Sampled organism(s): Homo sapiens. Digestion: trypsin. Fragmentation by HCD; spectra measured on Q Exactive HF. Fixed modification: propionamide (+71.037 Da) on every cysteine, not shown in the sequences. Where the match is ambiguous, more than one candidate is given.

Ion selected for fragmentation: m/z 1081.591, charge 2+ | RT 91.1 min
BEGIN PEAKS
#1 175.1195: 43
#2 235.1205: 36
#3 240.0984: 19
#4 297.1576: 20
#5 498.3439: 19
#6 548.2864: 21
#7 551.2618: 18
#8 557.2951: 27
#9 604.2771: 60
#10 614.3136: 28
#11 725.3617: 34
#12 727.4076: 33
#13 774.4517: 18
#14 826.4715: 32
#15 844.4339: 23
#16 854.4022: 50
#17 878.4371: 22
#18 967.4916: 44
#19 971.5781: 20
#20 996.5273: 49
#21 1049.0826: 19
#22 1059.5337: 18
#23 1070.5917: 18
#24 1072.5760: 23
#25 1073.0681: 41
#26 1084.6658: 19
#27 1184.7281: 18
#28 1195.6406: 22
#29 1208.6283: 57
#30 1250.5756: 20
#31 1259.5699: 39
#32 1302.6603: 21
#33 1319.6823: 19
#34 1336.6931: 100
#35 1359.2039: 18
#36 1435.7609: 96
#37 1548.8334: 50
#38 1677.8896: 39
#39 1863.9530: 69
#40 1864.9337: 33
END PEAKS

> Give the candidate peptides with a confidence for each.
GIKGEEIVQQLIENSTTFR, 0.90

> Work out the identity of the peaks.
175.1195 = y1, 614.3136 = b6, 725.3617 = y6, 727.4076 = b7, 826.4715 = b8, 854.4022 = y7, 967.4916 = y8, 996.5273 = y17²⁺, 1072.5760 = precursor-H2O²⁺, 1073.0681 = precursor-NH3²⁺, 1208.6283 = y10, 1336.6931 = y11, 1435.7609 = y12, 1548.8334 = y13, 1677.8896 = y14, 1863.9530 = y16

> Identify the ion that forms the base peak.
At m/z 1336.6931: y11, corresponding to the last 11 residues (QQLIENSTTFR), charge 1+.

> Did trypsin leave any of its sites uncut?
Count: 1. Location: after K3.